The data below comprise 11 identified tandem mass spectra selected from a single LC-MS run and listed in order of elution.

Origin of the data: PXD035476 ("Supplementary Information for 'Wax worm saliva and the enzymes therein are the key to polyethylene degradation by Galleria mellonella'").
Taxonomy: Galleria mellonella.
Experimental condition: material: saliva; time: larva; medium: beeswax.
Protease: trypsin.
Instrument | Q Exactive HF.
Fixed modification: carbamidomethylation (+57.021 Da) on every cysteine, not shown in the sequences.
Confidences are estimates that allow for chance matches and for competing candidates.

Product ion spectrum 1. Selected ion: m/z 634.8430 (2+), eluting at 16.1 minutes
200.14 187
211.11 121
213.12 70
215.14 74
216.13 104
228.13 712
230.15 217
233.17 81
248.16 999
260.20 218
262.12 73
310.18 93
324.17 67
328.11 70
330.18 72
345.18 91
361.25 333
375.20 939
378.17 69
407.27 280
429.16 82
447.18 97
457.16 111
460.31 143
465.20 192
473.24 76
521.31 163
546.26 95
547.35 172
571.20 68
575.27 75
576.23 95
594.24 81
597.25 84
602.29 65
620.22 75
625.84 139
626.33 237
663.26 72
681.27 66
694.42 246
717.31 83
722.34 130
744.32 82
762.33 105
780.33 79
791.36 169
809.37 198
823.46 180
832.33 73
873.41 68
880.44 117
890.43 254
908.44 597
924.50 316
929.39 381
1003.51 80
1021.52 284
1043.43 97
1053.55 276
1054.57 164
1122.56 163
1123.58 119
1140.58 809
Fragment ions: {"215.14": "int. IT", "216.13": "b2", "230.15": "y2-H2O", "248.16": "y2", "345.18": "b3", "361.25": "y3", "378.17": "int. TEF", "465.20": "int. TEFS", "547.35": "y5", "575.27": "b5", "625.84": "p-H2O(2+)", "694.42": "y6", "722.34": "b6", "791.36": "b7-H2O", "809.37": "b7", "823.46": "y7", "880.44": "a8", "890.43": "b8-H2O", "908.44": "b8", "924.50": "y8", "1003.51": "b9-H2O", "1021.52": "b9", "1053.55": "y9", "1122.56": "b10", "1140.58": "y10"}
Best candidate: KSETEFSVITK - almost certain, 99%
Elemental formula: C56H93N13O20; Share of listed intensity explained: 52%; Protein match: Apolipophorin isoform X1 (LOC113521068, A0A6J1X726)

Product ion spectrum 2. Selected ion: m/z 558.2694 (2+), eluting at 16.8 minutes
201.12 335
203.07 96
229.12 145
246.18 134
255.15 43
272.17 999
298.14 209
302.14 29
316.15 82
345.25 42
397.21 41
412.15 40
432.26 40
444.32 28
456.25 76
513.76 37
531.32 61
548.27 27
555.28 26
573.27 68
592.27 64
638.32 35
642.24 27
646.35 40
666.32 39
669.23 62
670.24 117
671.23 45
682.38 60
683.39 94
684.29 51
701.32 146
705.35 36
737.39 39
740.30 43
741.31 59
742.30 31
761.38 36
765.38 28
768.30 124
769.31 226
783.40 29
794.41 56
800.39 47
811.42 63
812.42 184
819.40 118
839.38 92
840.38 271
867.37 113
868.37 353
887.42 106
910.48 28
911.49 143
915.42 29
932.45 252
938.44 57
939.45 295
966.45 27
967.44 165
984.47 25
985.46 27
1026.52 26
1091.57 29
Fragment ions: {"201.12": "a2", "229.12": "b2", "255.15": "y2-NH3", "272.17": "y2", "298.14": "b3-H2O", "316.15": "b3", "397.21": "b4-H2O", "573.27": "y5", "684.29": "y6-NH3", "701.32": "y6", "800.39": "y7", "887.42": "y8"}
Best candidate: DLSVQADDPR - almost certain, 99%
Elemental formula: C45H74N14O19; Share of listed intensity explained: 35%

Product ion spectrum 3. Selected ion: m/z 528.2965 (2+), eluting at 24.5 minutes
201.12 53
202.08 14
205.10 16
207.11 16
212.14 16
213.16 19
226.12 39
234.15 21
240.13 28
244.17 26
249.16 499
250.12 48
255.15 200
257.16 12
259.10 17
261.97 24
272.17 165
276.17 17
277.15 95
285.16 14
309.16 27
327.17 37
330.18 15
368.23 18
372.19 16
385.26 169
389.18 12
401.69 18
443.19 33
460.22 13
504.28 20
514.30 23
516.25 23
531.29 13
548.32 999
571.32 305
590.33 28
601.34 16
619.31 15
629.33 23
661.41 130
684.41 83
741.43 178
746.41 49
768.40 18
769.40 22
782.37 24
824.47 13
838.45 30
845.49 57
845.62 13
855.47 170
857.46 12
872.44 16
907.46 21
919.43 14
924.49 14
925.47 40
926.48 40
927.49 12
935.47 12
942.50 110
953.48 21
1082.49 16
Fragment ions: {"201.12": "b2", "255.15": "y2-NH3", "259.10": "int. SNG", "272.17": "y2", "285.16": "int. NGL", "368.23": "y3-NH3", "372.19": "b4", "385.26": "y3", "514.30": "y4", "571.32": "y5", "684.41": "y6", "741.43": "y7", "838.45": "y8-NH3", "855.47": "y8", "924.49": "y9-H2O", "925.47": "y9-NH3", "926.48": "y9-NH3+i", "942.50": "y9"}
Best candidate: LSNGLGEIPR - almost certain, 99%
Elemental formula: C45H78N14O15; Share of listed intensity explained: 38%; Protein match: Arylphorin-like (LOC113516215, A0ABM3N0F0)

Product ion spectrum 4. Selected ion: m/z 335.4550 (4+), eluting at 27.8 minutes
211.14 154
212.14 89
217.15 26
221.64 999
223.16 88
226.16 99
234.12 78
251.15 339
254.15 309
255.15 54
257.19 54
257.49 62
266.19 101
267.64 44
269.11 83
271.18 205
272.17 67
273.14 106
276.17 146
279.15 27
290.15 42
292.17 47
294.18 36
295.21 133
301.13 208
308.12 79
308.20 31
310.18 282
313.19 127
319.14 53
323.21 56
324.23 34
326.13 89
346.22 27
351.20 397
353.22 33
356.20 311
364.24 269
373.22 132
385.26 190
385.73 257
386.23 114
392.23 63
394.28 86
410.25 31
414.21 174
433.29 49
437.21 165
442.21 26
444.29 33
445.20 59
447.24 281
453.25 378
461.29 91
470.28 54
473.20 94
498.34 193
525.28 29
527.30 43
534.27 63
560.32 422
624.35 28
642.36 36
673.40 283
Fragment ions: {"257.49": "y6(3+)", "276.17": "b2", "292.17": "y2-H2O", "294.18": "int. PPV", "310.18": "y2", "323.21": "int. KPP", "356.20": "b3-NH3", "364.24": "int. ILH", "373.22": "b3", "385.73": "y6(2+)", "414.21": "int. LHY", "447.24": "y3", "453.25": "b4-NH3", "461.29": "int. PILH", "470.28": "b4", "527.30": "int. ILHY", "560.32": "y4", "624.35": "int. PILHY", "673.40": "y5"}
Best candidate: FKPPVPILHYK - almost certain, 99%
Elemental formula: C68H103N15O13; Share of listed intensity explained: 38%; Protein match: Carboxylic ester hydrolase (LOC113509382, A0ABM3MDG1)

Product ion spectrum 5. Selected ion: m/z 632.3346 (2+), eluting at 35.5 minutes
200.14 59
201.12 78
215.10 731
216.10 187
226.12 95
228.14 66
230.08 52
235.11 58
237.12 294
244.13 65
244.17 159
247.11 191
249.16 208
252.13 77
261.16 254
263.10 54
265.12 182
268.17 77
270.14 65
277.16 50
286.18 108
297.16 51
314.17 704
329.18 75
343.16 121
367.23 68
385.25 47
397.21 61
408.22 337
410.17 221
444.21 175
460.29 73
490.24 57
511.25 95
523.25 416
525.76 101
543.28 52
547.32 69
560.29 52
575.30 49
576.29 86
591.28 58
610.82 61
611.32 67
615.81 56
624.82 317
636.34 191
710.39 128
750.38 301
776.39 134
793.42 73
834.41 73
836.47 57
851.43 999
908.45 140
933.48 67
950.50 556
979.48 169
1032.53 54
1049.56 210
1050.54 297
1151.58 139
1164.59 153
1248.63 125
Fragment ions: {"200.14": "int. NI-CO", "201.12": "int. VT", "215.10": "b2", "216.10": "int. TN", "228.14": "int. NI", "235.11": "int. DF-CO", "244.13": "y2-NH3", "261.16": "y2", "263.10": "int. DF", "286.18": "a3", "314.17": "b3", "329.18": "int. TNI", "343.16": "int. NID", "408.22": "y3", "444.21": "int. TNID", "523.25": "y4", "636.34": "y5", "750.38": "y6", "851.43": "y7", "933.48": "y8-NH3", "950.50": "y8", "1049.56": "y9", "1164.59": "y10"}
Best candidate: VDVVTNIDFNK - almost certain, 99%
Elemental formula: C56H90N14O19; Share of listed intensity explained: 57%; Protein match: Apolipophorin isoform X1 (LOC113521068, A0A6J1X726)

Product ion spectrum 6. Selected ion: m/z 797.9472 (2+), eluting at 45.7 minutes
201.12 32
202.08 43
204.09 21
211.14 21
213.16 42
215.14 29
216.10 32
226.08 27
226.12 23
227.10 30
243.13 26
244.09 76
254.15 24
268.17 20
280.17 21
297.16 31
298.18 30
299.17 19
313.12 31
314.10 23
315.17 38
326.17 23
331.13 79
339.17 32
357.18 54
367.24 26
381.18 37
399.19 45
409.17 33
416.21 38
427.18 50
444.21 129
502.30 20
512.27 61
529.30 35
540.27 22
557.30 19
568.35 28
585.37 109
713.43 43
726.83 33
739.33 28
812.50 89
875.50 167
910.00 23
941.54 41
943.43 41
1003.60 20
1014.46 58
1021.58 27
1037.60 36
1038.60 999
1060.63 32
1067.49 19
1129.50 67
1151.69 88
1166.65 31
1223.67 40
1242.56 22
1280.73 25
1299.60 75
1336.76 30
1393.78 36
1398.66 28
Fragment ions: {"201.12": "b2", "202.08": "int. SN", "211.14": "int. LP", "215.14": "int. EL-CO", "216.10": "int. NE-CO", "226.08": "int. NE-H2O", "226.12": "int. QP", "227.10": "int. PE", "243.13": "int. EL", "244.09": "int. NE", "280.17": "int. PLS-H2O", "297.16": "b3-H2O", "298.18": "int. PLS", "313.12": "int. SNE-H2O", "315.17": "b3", "326.17": "int. PEV", "331.13": "int. SNE", "339.17": "int. NEL-H2O", "357.18": "int. NEL", "416.21": "a4", "427.18": "b4-NH3", "444.21": "b4", "529.30": "a5", "540.27": "b5-NH3", "557.30": "b5", "568.35": "y5-NH3", "585.37": "y5", "713.43": "y6", "812.50": "y7", "941.54": "y8", "1021.58": "y9-NH3", "1038.60": "y9", "1151.69": "y10", "1280.73": "y11"}
Best candidate: LSNELPEVQPLSLR - almost certain, 99%
Elemental formula: C70H119N19O23; Share of listed intensity explained: 68%; Protein match: Basic juvenile hormone-suppressible protein 2-like (LOC113516016, A0A6J1WMG8)

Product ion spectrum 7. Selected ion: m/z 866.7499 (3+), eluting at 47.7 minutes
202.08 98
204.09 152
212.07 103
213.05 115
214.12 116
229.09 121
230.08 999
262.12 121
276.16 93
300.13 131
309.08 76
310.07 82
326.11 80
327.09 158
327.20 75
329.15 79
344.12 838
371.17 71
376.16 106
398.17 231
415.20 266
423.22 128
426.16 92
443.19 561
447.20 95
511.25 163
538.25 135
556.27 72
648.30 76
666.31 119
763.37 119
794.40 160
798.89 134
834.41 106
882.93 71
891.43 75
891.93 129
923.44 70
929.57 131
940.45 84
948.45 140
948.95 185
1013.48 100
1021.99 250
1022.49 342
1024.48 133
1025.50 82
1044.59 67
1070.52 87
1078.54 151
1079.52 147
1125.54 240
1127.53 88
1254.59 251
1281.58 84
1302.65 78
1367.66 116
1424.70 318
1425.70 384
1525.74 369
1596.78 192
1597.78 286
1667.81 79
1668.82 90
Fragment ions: {"202.08": "a2", "212.07": "b2-H2O", "213.05": "b2-NH3", "214.12": "int. NV", "229.09": "int. NN", "230.08": "b2", "262.12": "int. FN", "276.16": "y2", "300.13": "int. NNA", "326.11": "b3-H2O", "327.09": "b3-NH3", "327.20": "int. NVI", "329.15": "int. DNV", "344.12": "b3", "371.17": "int. NNAA", "376.16": "int. FNN", "415.20": "a4", "423.22": "y3", "426.16": "b4-NH3", "443.19": "b4", "447.20": "int. FNNA", "538.25": "y4", "556.27": "b5", "648.30": "y5-H2O", "666.31": "y5", "763.37": "y13(2+)", "794.40": "y6", "798.89": "y14(2+)", "834.41": "y15(2+)", "882.93": "y16-NH3(2+)", "891.43": "y16(2+)", "891.93": "y16(2+)+i", "923.44": "y7", "948.45": "y17(2+)", "948.95": "y17(2+)+i", "1013.48": "y18-NH3(2+)", "1021.99": "y18(2+)", "1022.49": "b19-NH3(2+)", "1024.48": "y8", "1078.54": "y19(2+)", "1079.52": "b20-H2O(2+)", "1125.54": "y9", "1254.59": "y10", "1367.66": "y11", "1424.70": "y12", "1425.70": "y12+i", "1525.74": "y13", "1596.78": "y14", "1597.78": "y14+i", "1667.81": "y15", "1668.82": "y15+i"}
Best candidate: NDNVIFNNAATGLETTEKQDFEK - almost certain, 99%
Elemental formula: C111H172N30O42; Share of listed intensity explained: 87%; Protein match: Transferrin (LOC113509694, Q6UQ29)

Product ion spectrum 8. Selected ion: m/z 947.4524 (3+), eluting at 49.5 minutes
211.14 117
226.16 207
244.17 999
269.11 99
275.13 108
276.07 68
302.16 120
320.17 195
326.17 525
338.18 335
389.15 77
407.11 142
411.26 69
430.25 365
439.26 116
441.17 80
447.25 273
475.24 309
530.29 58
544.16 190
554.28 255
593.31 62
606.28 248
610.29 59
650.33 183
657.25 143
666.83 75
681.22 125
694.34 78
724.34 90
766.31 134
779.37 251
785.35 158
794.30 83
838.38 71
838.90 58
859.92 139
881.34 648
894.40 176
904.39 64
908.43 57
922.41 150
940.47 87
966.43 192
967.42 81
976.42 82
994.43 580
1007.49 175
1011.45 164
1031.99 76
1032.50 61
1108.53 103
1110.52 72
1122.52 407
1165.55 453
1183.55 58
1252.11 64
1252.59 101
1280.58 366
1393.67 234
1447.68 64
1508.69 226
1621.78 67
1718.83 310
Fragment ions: {"211.14": "int. PL", "226.16": "y2-H2O", "244.17": "y2", "269.11": "int. HM", "275.13": "int. HH", "276.07": "int. CD", "320.17": "b3-H2O", "326.17": "int. PLD", "338.18": "b3", "389.15": "int. CDL", "407.11": "int. MCD", "430.25": "y3", "439.26": "int. PLDL", "441.17": "b7(2+)", "447.25": "a4", "475.24": "b4", "544.16": "int. HMCD", "554.28": "int. PLDLD", "593.31": "y4", "606.28": "b5", "610.29": "b10(2+)", "650.33": "y5", "666.83": "b11(2+)", "724.34": "b12(2+)", "766.31": "b6", "779.37": "y6", "859.92": "y15(2+)", "881.34": "b7", "894.40": "y7", "908.43": "b16-H2O(2+)", "966.43": "a8", "976.42": "b8-H2O", "994.43": "b8", "1007.49": "y8", "1108.53": "y9", "1122.52": "b9", "1165.55": "y10", "1183.55": "y20(2+)", "1280.58": "y11", "1393.67": "y12", "1447.68": "b12", "1508.69": "y13", "1621.78": "y14", "1718.83": "y15"}
Best candidate: LSHHMCDLKPLDLDGTLDEGYWPK - almost certain, 99%
Elemental formula: C126H190N32O39S2; Share of listed intensity explained: 84%; Protein match: Basic juvenile hormone-suppressible protein 1 (LOC113509921, A0A6J1WF64)

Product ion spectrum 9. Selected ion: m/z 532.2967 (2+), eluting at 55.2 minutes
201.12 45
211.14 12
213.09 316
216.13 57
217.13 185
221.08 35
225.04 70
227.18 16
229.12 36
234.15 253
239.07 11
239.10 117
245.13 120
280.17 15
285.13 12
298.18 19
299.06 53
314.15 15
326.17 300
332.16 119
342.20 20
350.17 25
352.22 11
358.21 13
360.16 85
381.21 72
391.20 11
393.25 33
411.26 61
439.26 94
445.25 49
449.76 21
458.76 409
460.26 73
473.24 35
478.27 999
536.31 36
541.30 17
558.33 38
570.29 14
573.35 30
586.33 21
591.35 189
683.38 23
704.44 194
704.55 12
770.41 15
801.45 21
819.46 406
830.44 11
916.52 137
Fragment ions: {"201.12": "int. DL-CO", "211.14": "int. LP", "213.09": "int. PD", "216.13": "y2-H2O", "217.13": "a2", "227.18": "int. LL", "229.12": "int. DL", "234.15": "y2", "245.13": "b2", "326.17": "int. PDL", "332.16": "a3", "342.20": "int. DLL", "358.21": "int. LPF", "360.16": "b3", "381.21": "y3", "439.26": "int. PDLL", "445.25": "a4", "449.76": "y8-H2O(2+)", "458.76": "y8(2+)", "460.26": "y4-H2O", "473.24": "b4", "478.27": "y4", "536.31": "int. PDLLP", "558.33": "a5", "573.35": "y5-H2O", "586.33": "b5", "591.35": "y5", "683.38": "b6", "704.44": "y6", "801.45": "y7-H2O", "819.46": "y7", "916.52": "y8"}
Best candidate: FPDLLPFSK - almost certain, 99%
Elemental formula: C53H78N10O13; Share of listed intensity explained: 89%; Protein match: Carboxylesterase 5A isoform X1 (LOC113518862, A0A6J1WV80)

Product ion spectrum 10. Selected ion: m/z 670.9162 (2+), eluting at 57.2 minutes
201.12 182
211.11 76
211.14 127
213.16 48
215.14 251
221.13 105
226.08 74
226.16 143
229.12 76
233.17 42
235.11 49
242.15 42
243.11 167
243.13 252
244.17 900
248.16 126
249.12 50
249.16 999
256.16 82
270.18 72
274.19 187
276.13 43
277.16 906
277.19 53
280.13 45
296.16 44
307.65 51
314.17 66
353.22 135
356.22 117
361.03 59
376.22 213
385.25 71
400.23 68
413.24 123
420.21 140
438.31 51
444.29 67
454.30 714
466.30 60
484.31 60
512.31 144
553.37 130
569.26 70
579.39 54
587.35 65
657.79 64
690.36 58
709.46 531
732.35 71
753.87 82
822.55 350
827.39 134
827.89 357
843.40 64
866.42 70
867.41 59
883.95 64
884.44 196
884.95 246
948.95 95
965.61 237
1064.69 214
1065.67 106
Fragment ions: {"226.16": "y2-H2O", "244.17": "y2", "249.16": "a2", "270.18": "int. LGV", "277.16": "b2", "376.22": "b3", "454.30": "y4", "965.61": "y9"}
Best candidate: YLVELGVIPIPK - highly likely, 90%
Elemental formula: C66H109N13O16; Share of listed intensity explained: 39%; Protein match: Aldo-keto reductase AKR2E4-like (LOC128202097, A0ABM3N0M8)

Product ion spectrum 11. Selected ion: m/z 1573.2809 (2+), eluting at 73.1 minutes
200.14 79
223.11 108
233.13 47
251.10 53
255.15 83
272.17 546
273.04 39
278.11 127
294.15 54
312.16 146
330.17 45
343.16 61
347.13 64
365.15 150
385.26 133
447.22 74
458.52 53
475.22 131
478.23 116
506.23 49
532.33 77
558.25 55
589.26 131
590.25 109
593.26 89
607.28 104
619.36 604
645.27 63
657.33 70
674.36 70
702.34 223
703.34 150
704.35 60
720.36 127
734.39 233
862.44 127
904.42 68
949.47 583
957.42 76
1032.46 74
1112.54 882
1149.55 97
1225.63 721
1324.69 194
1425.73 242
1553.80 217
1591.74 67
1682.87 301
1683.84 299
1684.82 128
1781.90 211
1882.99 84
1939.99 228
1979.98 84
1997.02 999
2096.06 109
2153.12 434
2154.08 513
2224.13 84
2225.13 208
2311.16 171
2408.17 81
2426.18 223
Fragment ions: {"223.11": "int. SY-CO", "251.10": "int. SY", "255.15": "y2-NH3", "272.17": "y2", "278.11": "int. YN", "312.16": "b3-H2O", "330.17": "b3", "343.16": "int. NID", "365.15": "int. SYN", "385.26": "y3", "475.22": "b4-H2O", "478.23": "int. LSYN", "532.33": "y4", "589.26": "b5-H2O", "590.25": "b5-NH3", "607.28": "b5", "619.36": "y5", "702.34": "b6-H2O", "703.34": "b6-NH3", "720.36": "b6", "734.39": "y6", "862.44": "y7", "904.42": "b8-H2O", "949.47": "y8", "1032.46": "b10-H2O", "1112.54": "y9", "1149.55": "b11", "1225.63": "y10", "1324.69": "y11", "1425.73": "y12", "1553.80": "y13", "1682.87": "y14", "1781.90": "y15", "1882.99": "y16", "1939.99": "y17", "1979.98": "y18-NH3", "1997.02": "y18", "2096.06": "y19", "2153.12": "y20", "2224.13": "y21", "2225.13": "y21+i", "2311.16": "y22", "2408.17": "y23-H2O", "2426.18": "y23"}
Best candidate: ELSYNIDSAGVGGTVEQTVIYSQDSFLPR - almost certain, 99%
Elemental formula: C138H213N35O49; Share of listed intensity explained: 84%; Protein match: Apolipophorin isoform X1 (LOC113521068, A0A6J1X726)